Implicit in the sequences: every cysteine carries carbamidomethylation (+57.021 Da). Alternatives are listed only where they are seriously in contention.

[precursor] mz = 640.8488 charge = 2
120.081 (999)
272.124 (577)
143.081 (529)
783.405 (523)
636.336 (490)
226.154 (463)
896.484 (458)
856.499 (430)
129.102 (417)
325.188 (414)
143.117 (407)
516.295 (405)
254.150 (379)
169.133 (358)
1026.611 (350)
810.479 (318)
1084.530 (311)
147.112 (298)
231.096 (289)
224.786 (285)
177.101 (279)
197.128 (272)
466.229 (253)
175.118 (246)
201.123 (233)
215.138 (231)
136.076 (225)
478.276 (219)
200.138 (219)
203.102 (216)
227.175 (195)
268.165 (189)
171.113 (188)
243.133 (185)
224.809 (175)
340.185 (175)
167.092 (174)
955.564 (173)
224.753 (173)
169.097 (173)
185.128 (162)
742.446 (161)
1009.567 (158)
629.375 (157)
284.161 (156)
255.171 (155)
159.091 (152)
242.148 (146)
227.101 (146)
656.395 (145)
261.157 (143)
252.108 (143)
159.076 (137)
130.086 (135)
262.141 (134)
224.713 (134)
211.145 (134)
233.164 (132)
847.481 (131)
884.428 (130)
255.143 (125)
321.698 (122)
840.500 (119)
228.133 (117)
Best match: AAEILFGLGFDK (0.99)
PTMs: none | Theoretical neutral mass: 1279.6812 Da | Error: +1.4 ppm | Explained intensity: 31% | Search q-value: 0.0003 | Organism: Arabidopsis thaliana | Precursor neutral mass: 1279.683 Da
Matched peaks:
ion	m/z
imm(F)	120.081
b3+	272.124
b2+	143.081
y7+	783.405
y6+	636.336
y8+	896.484
y1-H2O+	129.102
y1+	147.112
y4+	466.229
y9+	1009.567
y1-NH3+	130.086
y2+	262.141
internal-GLG	228.133

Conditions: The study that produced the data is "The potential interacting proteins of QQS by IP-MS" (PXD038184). The sample derives from Arabidopsis thaliana. Sample conditions: material: anthers; time: flower stage 12-15; extract: immunoprecipitate. Enzyme: trypsin. The spectra come from LTQ, and fragmentation was by HCD.